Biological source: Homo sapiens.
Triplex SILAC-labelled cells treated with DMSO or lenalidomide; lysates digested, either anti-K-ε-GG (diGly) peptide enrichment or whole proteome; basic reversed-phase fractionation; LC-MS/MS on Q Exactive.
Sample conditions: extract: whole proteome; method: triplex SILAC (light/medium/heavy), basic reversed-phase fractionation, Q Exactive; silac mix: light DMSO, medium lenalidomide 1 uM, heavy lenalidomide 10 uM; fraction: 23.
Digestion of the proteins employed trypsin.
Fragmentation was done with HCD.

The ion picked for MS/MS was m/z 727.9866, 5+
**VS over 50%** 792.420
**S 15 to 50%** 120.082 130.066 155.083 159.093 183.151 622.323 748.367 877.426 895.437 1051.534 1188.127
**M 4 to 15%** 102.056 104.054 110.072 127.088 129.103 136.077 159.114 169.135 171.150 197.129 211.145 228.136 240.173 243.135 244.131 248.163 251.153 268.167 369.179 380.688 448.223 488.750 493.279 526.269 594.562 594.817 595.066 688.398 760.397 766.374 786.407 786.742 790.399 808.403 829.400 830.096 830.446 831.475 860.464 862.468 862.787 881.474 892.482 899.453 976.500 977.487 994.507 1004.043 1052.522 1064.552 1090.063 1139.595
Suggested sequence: HLELEWSVGPIPVGDTWGKEVISRFDTPLETK [0.90]
Elemental formula: C167H255N41O50
Theoretical neutral mass: 3634.8671 Da
Precursor mass error: +8.1 ppm
Matched intensity: 72%
Cleavages seen: 13 of 31
Source protein: Lysosomal alpha-mannosidase (MAN2B1, O00754)
Protein positions: 709-740
Organism: Homo sapiens
Precursor neutral mass: 3634.897 Da
Assigned peaks: 102.056 is imm. E, 110.072 is imm. H, 120.082 is imm. F, 127.088 is int GP-CO, 129.103 is y1-H2O, 155.083 is int GP, 159.093 is imm. W, 169.135 is int PV-CO, 183.151 is int PI-CO, 197.129 is int PV, 211.145 is int PI, 243.135 is int LE, 244.131 is int SVG, 248.163 is y2, 251.153 is b2, 268.167 is int GPI, 369.179 is int PVGD, 448.223 is b7 2+, 488.750 is b8-H2O 2+, 493.279 is b4, 526.269 is b9 2+, 622.323 is b5, 688.398 is y6, 790.399 is b6-H2O, 792.420 is y21 3+, 808.403 is b6, 862.468 is y23 3+, 877.426 is b7-H2O, 881.474 is y24 3+, 895.437 is b7, 976.500 is b8-H2O, 994.507 is b8, 1004.043 is y17 2+, 1051.534 is b9, 1090.063 is y19 2+, 1139.595 is y20 2+, 1188.127 is y21 2+